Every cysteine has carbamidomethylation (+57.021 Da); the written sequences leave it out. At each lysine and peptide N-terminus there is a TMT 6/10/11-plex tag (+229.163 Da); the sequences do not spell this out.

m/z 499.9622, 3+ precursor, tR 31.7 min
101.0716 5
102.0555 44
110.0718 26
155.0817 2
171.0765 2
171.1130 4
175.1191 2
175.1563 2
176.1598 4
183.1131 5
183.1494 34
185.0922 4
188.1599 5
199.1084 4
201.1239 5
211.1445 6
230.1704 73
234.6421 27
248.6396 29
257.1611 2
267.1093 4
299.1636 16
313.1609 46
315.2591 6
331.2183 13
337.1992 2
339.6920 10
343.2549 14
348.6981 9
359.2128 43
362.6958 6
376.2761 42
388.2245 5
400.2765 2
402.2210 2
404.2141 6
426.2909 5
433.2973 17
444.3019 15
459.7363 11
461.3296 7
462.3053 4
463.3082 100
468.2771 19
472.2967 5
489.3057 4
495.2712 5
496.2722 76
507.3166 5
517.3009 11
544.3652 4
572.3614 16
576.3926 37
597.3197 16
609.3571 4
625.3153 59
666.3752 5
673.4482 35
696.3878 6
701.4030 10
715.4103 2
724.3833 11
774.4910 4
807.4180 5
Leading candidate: EHEVTPISK
Certainty: 99%
Elemental formula: C61[13C]8H114N14[15N]2O20
Precursor error: +2.9 ppm
Cleavages seen: 8 of 8
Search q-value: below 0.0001
Organism: Mus musculus
Precursor neutral mass: 1496.865 Da
Order not shown by the fragments: none
Annotation:
- y1, 376.2761
- y2, 463.3082
- y3, 576.3926
- y4, 673.4482
- y5, 774.4910
- b1, 359.2128
- b2, 496.2722
- b2²⁺, 248.6396
- b3, 625.3153
- b3²⁺, 313.1609
- b4, 724.3833
- b4²⁺, 362.6958
- b5-H2O, 807.4180
- b5-H2O²⁺, 404.2141
- a1, 331.2183
- a2, 468.2771
- a3, 597.3197
- a4, 696.3878
- internal TP-CO, 171.1130
- internal VT-H2O, 183.1131
- internal PI-CO, 183.1494
- internal TP, 199.1084
- internal VT, 201.1239
- internal PI, 211.1445
- internal HE, 267.1093
- imm(E), 102.0555
- imm(H), 110.0718
- cleaved tag, 230.1704

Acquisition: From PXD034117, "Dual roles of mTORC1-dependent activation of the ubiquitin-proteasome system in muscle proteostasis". The sample comes from Mus musculus. The sample: material: skeletal muscle. Protein digestion was performed with trypsin. Mass spectrometer: Q Exactive HF.